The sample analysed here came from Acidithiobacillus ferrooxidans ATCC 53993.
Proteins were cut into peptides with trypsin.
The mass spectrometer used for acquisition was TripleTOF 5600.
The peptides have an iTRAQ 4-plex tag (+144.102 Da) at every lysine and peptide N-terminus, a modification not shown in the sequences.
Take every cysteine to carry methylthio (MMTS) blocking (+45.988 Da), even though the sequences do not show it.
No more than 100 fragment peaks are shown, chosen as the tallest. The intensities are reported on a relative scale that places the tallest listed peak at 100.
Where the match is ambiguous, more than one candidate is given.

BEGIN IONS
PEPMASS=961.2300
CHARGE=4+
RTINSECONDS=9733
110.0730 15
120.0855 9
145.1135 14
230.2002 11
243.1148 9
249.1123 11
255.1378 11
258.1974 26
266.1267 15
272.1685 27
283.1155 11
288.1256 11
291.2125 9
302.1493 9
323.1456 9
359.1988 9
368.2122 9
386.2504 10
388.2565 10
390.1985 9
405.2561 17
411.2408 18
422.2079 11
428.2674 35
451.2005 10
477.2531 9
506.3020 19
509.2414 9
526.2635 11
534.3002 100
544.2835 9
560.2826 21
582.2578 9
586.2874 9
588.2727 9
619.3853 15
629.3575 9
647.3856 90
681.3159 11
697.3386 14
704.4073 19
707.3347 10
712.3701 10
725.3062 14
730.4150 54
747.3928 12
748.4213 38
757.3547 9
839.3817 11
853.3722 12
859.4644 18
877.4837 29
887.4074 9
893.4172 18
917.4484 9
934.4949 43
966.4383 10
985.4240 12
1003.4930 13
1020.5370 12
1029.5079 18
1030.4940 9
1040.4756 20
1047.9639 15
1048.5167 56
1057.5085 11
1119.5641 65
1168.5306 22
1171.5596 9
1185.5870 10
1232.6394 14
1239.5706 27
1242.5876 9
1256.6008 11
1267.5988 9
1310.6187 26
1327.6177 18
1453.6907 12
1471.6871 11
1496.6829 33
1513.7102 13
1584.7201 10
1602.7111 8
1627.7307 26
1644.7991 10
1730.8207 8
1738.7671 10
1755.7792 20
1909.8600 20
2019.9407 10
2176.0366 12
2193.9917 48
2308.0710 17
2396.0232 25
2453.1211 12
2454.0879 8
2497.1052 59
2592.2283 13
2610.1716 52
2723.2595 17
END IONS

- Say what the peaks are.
  272.1685 y(2), 428.2674 y(3), 747.3928 y(6), 1057.5085 y(8), 1185.5870 y(9), 1256.6008 y(10), 1327.6177 y(11), 1513.7102 y(12), 757.3547 y(12) 2+, 1644.7991 y(13), 1909.8600 y(15), 1047.9639 y(17) 2+, 2193.9917 y(18), 2396.0232 y(20), 2497.1052 y(21), 2610.1716 y(22), 2723.2595 y(23), 258.1974 b(1), 405.2561 b(2), 534.3002 b(3), 647.3856 b(4), 748.4213 b(5), 877.4837 b(6), 934.4949 b(7), 1048.5167 b(8), 1119.5641 b(9), 1232.6394 b(10), 255.1378 y(2)-NH3, 411.2408 y(3)-NH3, 526.2635 y(4)-NH3, 893.4172 y(7)-NH3, 1040.4756 y(8)-NH3, 1168.5306 y(9)-NH3, 1239.5706 y(10)-NH3, 1310.6187 y(11)-NH3, 1496.6829 y(12)-NH3, 1627.7307 y(13)-NH3, 1755.7792 y(14)-NH3, 2019.9407 y(16)-H2O, 2176.0366 y(18)-H2O, 2592.2283 y(22)-H2O, 730.4150 b(5)-H2O, 859.4644 b(6)-H2O, 230.2002 a(1), 506.3020 a(3), 619.3853 a(4), 1020.5370 a(8), 390.1985 internal-FEL, 422.2079 internal-VGQH, 451.2005 internal-GQHQ, 110.0730 imm. H

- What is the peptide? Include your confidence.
  LFELTEGNAIITSDVGQHQMWAAQFYGFDRPR
Confidence in the match: almost certain, 99%

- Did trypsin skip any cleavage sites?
  None were missed.

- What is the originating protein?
  Acetolactate synthase (ilvB, B7J641), residues 395 to 426.

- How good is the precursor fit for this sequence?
  The calculated m/z is 961.2274, so the error is +2.7 ppm.